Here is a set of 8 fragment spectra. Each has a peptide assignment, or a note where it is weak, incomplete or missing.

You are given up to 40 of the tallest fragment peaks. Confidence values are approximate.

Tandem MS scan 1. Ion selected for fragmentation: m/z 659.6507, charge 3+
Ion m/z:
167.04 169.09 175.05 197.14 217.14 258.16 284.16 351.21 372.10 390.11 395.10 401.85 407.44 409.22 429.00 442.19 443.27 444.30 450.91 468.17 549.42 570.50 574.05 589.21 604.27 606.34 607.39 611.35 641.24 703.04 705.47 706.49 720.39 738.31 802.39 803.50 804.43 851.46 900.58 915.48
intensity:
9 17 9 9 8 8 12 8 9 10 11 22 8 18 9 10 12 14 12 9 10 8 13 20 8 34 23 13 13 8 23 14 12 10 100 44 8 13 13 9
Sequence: LAMQEFMILPVGAS(ph)SFR 90% or LAMQEFMILPVGASS(ph)FR 5%
Precursor error: +0.1 ppm
Species: Mus musculus
Peak labels, assuming the first:
y_1: 175.05
y_8-H3PO4(2+): 401.85
y_3: 409.22
b_4: 444.30
y_8(2+): 450.91
y_5-H3PO4: 549.42
y_6-H3PO4: 606.34
y_12(2+): 703.04
y_7-H3PO4: 705.47
b_6: 720.39
y_8-H3PO4: 802.39
b_7: 851.46
y_8: 900.58

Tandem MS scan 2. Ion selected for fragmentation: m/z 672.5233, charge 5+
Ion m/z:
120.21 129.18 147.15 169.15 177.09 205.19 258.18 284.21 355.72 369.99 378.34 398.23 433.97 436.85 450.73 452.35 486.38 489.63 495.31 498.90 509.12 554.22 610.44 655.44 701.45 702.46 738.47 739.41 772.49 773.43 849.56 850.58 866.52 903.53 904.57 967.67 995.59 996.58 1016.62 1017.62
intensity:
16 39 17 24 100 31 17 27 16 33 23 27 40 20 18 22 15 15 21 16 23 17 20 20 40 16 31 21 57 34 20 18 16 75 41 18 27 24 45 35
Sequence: unknown

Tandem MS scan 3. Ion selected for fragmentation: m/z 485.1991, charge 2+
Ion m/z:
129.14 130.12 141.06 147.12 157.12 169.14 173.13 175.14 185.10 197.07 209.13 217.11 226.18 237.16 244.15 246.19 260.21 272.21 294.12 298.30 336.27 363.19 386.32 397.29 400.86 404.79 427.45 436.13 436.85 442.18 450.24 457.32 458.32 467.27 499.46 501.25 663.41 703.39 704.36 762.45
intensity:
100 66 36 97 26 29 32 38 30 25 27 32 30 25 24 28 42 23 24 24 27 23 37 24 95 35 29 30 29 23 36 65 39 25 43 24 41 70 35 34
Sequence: APSDDGS(ph)LK 80% or APS(ph)DDGSLK 20%
Species: Mus musculus
Peak labels, assuming the first:
y_1-H2O: 129.14
a_2: 141.06
y_1: 147.12
b_2: 169.14
y_2: 260.21
y_4-H3PO4: 386.32
y_3: 427.45
precursor-H3PO4(2+): 436.13
y_4-NH3: 467.27
y_5-H3PO4: 501.25
y_7-H3PO4: 703.39
y_7-H3PO4 13C: 704.36

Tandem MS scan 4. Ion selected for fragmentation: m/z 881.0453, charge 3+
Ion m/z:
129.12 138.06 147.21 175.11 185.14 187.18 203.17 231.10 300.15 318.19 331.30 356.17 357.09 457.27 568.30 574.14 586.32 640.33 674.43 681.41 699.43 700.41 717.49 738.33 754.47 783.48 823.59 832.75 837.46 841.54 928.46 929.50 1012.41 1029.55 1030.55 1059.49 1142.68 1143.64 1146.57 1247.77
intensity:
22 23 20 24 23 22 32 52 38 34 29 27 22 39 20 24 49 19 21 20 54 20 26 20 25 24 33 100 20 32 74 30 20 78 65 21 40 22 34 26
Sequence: no peptide assigned

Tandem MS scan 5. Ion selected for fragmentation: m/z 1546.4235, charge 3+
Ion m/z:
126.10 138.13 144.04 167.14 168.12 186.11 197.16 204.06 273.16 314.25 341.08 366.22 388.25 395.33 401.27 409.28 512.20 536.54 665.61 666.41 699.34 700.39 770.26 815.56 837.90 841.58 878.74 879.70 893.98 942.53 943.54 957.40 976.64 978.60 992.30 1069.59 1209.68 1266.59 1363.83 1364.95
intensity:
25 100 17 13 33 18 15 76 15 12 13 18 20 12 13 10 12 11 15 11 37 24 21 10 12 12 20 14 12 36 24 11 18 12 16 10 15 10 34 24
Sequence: no confident match

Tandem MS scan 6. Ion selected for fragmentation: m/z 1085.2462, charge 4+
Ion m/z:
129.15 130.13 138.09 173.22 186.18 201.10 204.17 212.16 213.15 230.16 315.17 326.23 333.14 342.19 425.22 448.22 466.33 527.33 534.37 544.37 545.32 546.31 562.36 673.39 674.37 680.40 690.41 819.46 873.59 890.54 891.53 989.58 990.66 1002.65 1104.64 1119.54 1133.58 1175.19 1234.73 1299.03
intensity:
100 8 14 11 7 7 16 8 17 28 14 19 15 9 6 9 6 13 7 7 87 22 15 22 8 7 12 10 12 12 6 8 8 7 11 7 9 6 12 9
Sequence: unassigned

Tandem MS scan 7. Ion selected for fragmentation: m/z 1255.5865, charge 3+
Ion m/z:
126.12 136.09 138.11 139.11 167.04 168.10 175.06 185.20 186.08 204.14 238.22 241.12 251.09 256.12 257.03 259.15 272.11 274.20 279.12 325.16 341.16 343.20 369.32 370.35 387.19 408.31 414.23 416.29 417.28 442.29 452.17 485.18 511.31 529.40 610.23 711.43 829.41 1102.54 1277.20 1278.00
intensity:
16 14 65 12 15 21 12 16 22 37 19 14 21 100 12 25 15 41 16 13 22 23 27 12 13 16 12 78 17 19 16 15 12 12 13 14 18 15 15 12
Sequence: not identified

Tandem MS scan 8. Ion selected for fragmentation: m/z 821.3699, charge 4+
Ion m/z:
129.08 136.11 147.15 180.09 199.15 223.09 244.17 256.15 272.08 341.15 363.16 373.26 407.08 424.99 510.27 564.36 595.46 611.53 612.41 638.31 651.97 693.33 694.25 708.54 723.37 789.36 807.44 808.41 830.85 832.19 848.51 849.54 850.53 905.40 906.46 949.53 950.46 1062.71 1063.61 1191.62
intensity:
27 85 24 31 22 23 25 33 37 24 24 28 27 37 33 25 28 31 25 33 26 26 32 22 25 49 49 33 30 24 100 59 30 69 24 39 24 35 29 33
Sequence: not identified

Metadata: Species of origin: Mus musculus. Instrument: Orbitrap Fusion Lumos. Fragments were measured at unit resolution, so match them within 0.5 m/z.